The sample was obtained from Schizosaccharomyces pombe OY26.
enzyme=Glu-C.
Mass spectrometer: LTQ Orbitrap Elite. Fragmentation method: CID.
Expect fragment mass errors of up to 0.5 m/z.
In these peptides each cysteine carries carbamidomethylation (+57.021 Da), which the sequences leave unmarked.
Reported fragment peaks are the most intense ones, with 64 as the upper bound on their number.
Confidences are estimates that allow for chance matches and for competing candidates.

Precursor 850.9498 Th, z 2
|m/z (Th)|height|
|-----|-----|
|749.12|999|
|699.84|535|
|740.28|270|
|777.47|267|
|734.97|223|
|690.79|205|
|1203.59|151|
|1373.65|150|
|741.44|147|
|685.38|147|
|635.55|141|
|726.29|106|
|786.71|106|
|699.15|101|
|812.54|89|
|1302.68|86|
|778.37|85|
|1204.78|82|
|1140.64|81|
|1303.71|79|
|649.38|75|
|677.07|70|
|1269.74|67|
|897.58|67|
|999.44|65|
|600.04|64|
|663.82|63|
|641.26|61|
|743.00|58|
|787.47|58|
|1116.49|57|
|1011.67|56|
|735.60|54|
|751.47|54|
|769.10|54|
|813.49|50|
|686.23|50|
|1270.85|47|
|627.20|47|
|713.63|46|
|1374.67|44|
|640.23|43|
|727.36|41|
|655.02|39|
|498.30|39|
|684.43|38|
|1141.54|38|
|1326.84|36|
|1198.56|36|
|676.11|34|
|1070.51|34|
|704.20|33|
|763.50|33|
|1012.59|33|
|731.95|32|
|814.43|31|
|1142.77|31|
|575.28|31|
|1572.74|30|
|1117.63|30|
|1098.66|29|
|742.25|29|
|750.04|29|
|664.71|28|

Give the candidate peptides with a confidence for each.
KAKAVSRVGNEEGAVGE
Confidence: almost certain, 99%

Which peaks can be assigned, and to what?
y11 at 1116.49, y12 +S at 1203.59, y13 +V at 1302.68, y14 +A at 1373.65, y15(2+) +K at 751.47, y16 +A at 1572.74, b5 at 498.30, b7 +SR at 741.44, b9 +VG at 897.58, b10 +N at 1011.67, b11 +E at 1140.64, b12 +E at 1269.74, b12(2+) at 635.55, b13 +G at 1326.84, b14(2+) +A at 699.84, b15(2+) +V at 749.12, b16(2+) +G at 777.47, a7 at 713.63, a8 at 812.54, b7 isotope at 742.25, b10 isotope at 1012.59, y11 isotope at 1117.63, b11 isotope at 1141.54, y12 isotope at 1204.78, b12 isotope at 1270.85, y13 isotope at 1303.71, y14 isotope at 1374.67

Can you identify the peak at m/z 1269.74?
m/z 1269.74 is labelled b12, which refers to the first 12 residues (KAKAVSRVGNEE), charge 1+.

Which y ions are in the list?
y11, y12, y13, y14, y15 and y16.